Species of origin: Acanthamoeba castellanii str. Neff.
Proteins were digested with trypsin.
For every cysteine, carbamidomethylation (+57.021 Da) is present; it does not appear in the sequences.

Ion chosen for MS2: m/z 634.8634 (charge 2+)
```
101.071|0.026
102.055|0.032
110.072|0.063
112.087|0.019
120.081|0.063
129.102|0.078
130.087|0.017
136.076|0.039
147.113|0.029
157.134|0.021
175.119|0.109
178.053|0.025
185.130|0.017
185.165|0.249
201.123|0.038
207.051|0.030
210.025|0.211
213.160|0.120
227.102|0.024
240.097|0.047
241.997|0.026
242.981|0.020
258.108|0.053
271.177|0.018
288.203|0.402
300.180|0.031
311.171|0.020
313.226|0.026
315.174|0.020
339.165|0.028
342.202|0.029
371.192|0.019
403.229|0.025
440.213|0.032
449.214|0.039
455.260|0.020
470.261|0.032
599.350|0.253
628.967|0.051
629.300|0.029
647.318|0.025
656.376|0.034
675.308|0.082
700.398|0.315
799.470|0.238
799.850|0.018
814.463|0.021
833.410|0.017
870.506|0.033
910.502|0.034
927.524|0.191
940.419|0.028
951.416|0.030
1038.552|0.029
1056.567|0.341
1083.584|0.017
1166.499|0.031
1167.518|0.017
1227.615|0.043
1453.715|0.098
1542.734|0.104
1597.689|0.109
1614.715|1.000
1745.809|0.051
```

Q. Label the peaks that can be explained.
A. 175.119 = y1 +R; 403.229 = y3 +VE; 599.350 = y5 +PV; 300.180 = y5^2+; 700.398 = y6 +T; 799.470 = y7 +V; 927.524 = y8 +Q; 1056.567 = y9 +E; 213.160 = b2 +VI; 342.202 = b3 +E; 470.261 = b4 +Q; 910.502 = y8-NH3; 455.260 = y8-H2O^2+; 1038.552 = y9-H2O; 185.165 = a2; 371.192 = internal IEQ; 101.071 = imm Q; 102.055 = imm E; 112.087 = imm R-NH3

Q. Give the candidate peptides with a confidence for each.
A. VIEQVTPVVER
ID confidence: 99%

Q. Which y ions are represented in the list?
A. y1, y3, y5, y6, y7, y8 and y9.